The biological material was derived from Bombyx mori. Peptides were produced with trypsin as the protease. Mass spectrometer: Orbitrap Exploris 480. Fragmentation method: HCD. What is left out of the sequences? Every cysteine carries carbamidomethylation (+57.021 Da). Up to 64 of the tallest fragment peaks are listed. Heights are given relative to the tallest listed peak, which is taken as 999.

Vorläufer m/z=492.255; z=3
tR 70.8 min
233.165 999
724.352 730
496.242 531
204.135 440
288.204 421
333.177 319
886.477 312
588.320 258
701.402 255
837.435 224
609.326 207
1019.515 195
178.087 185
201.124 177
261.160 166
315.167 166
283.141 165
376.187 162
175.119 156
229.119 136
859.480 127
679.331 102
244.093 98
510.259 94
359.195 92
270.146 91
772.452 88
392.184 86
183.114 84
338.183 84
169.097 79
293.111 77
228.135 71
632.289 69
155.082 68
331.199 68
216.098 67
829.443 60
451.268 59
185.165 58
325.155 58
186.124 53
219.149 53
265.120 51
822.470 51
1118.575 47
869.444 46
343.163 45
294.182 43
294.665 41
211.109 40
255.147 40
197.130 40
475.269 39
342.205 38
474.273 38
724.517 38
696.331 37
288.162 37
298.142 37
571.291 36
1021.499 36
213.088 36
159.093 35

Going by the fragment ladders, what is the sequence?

Precursor m/z = 492.255, charge = 3+, neutral mass = 1473.743 Da.

Reading from the C-terminal end, the y series starts at water plus a proton (19.018):
y1 175.119: +156.101 = R
y2 338.183: +163.064 = Y
y3 451.268: +113.085 = L/I
y4 588.320: +137.052 = H
y5 701.402: +113.082 = L/I
y6 772.452: +71.050 = A
y7 859.480: +87.028 = S
y8 1019.515: +160.035 = C(+57.02)
y9 1118.575: +99.060 = V
The last y ion falls 356.18 short of MH+, which corresponds to a gap, left open

Sequence with mass gaps: {356.18}VCSALHLYR. Mass does not tell L from I, so L stands for either.

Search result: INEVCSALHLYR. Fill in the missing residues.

INE accounts for the 356.18 gap (calc. 356.170).
Total: 1473.740 Da calculated, 1473.743 Da from the precursor.

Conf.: 99%
Fragment assignments: 175.119 y1+; 338.183 y2+; 451.268 y3+; 588.320 y4+; 294.665 y4++; 701.402 y5+; 772.452 y6+; 859.480 y7+; 1019.515 y8+; 510.259 y8++; 1118.575 y9+; 228.135 b2+; 571.291 y4-NH3+; 211.109 b2-NH3+